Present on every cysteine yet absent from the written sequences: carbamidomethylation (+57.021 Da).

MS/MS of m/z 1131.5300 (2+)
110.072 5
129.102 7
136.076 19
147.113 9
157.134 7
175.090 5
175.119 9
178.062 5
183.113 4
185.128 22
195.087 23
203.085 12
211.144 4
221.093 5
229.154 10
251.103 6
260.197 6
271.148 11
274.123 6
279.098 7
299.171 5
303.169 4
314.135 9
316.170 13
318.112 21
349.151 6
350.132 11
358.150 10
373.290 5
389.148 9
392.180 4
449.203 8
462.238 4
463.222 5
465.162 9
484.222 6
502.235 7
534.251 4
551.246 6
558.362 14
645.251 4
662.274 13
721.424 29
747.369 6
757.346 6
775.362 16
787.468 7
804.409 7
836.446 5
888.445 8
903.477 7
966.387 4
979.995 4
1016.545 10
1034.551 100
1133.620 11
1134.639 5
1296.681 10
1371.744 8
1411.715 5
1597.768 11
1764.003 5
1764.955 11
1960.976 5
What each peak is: 147.113 [y1 +K]; 260.197 [y2 +L]; 558.362 [y5 +GQL]; 721.424 [y6 +Y]; 836.446 [y7 +D]; 1034.551 [y9 +PT]; 1133.620 [y10 +V]; 1296.681 [y11 +Y]; 1411.715 [y12 +D]; 1597.768 [y14 +GE]; 185.128 [b2 +LA]; 316.170 [b3 +M]; 502.235 [b5 +AD]; 966.387 [b9]; 129.102 [y1-H2O]; 1016.545 [y9-H2O]; 484.222 [b5-H2O]; 157.134 [a2]; 175.090 [internal AM-CO]; 203.085 [internal AM]; 221.093 [internal YG]; 251.103 [internal DY-CO]; 274.123 [internal AMA]; 279.098 [internal DY]; 299.171 [internal GQL]; 314.135 [internal PTD]; 318.112 [internal MAD]; 349.151 [internal YGQ]; 350.132 [internal ADY]; 389.148 [internal AMAD]; 462.238 [internal YGQL]; 465.162 [internal DYGE]; 662.274 [internal PTDYGQ]; 136.076 [immonium Y]
Matches: {"LAMADYGEDYVPTDYGQLLK": "near certain"}
Mods: none
Calculated mass: 2261.0562 Da
Precursor mass error: -4.8 ppm
Bonds covered: 13 of 19
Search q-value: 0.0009
Precursor neutral mass: 2261.045 Da

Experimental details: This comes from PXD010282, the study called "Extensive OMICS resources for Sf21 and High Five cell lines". The study's record names Spodoptera frugiperda and Trichoplusia ni. The sample: strain: Sf21; material: cells; extract: tryptic peptides, high pH reversed-phase prefractionated; method: MaxQuant Andromeda peak list, HCD FTMS. Protein digestion was performed with trypsin. Charge deconvolution was applied to those fragments whose charge was readable.